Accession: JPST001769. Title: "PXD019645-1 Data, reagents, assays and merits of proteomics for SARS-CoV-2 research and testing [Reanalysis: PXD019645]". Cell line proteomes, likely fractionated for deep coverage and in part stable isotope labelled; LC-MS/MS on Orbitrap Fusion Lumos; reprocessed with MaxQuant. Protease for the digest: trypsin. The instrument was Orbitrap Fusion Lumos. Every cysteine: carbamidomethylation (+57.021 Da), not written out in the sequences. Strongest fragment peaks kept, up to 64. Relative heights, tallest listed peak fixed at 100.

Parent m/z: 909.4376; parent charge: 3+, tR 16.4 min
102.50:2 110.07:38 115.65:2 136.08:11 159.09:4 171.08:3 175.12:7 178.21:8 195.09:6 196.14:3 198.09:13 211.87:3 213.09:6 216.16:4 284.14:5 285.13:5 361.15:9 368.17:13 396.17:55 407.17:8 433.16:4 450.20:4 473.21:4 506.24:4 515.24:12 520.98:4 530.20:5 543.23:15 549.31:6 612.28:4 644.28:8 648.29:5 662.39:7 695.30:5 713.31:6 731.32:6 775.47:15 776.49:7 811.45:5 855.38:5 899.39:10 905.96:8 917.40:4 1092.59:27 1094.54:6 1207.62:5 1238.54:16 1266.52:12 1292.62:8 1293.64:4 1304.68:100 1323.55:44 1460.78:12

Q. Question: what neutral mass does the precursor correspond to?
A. That works out to 2725.291 Da: (m/z − 1.00728) × 3.

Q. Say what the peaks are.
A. 110.07 is H immonium; 159.09 is W immonium; 175.12 is y1; 195.09 is HG internal; 213.09 is PD internal; 284.14 is WP internal; 285.13 is FH internal; 368.17 is a3; 396.17 is b3; 407.17 is PDHG internal; 450.20 is b7-H2O(2+); 530.20 is PDTTD internal; 543.23 is b4; 549.31 is y4; 644.28 is b5; 662.39 is y5; 713.31 is b6-H2O; 731.32 is b6; 775.47 is y6; 899.39 is b7-H2O; 917.40 is b7; 1092.59 is y9; 1207.62 is y10; 1238.54 is a10; 1266.52 is b10; 1304.68 is y11; 1323.55 is b11; 1460.78 is y13

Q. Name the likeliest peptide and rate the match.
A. [Gln->pyro-Glu]-QFHFTSWPDHGVPDTTDLLINFR (0.99)

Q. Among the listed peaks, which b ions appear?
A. b3, b4, b5, b6, b7, b10 and b11.